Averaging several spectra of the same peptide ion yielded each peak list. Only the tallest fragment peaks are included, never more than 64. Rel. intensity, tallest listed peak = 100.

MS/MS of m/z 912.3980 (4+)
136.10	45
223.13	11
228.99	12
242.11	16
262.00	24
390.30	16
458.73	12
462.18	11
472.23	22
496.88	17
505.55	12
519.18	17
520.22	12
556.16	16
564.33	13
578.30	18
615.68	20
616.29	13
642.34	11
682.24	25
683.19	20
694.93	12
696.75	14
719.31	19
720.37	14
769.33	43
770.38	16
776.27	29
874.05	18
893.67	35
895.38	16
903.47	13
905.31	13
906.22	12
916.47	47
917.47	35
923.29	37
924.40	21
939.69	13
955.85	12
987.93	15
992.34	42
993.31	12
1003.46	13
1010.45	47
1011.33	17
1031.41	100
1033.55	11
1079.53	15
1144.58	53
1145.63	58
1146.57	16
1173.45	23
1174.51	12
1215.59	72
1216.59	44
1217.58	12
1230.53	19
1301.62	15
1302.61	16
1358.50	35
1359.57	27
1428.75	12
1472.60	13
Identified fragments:
y2 +SR: 262.00
y3 +Q: 390.30
y4 +E: 519.18
y5 +Y: 682.24
y6 +S: 769.33
y7 +F: 916.47
y7²⁺: 458.73
y8 +D: 1031.41
y9 +L: 1144.58
y10 +A: 1215.59
y12 +NV: 1428.75
y15²⁺ +PME: 893.67
b5: 556.16
b6 +Y: 719.31
b7 +G: 776.27
b8 +F: 923.29
b8²⁺: 462.18
b9 +S: 1010.45
b10 +Y: 1173.45
b11 +G: 1230.53
b11²⁺: 615.68
b12 +A: 1301.62
b13 +G: 1358.50
b16²⁺ +LQF: 874.05
y18-H2O²⁺: 1079.53
b8-H2O: 905.31
b9-H2O: 992.34
a8: 895.38
imm(Y): 136.10
y6 M+1: 770.38
y7 M+1: 917.47
b8 M+1: 924.40
b9-H2O M+1: 993.31
b9 M+1: 1011.33
b10 M+1: 1174.51
b13 M+1: 1359.57
Possible peptides:
* HDTSDYGFSYGAGLQFN[+0.9840]PMENVALDFSYEQSR: leaning, 80%
* HDTSDYGFSYGAGLQFNPMEN[+0.9840]VALDFSYEQSR: doubtful, 15%
Protein's organism: Escherichia coli

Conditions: The biological source of the sample is Escherichia coli. Peptides were fragmented with HCD. The fragment scans are low resolution (about ±0.5 m/z).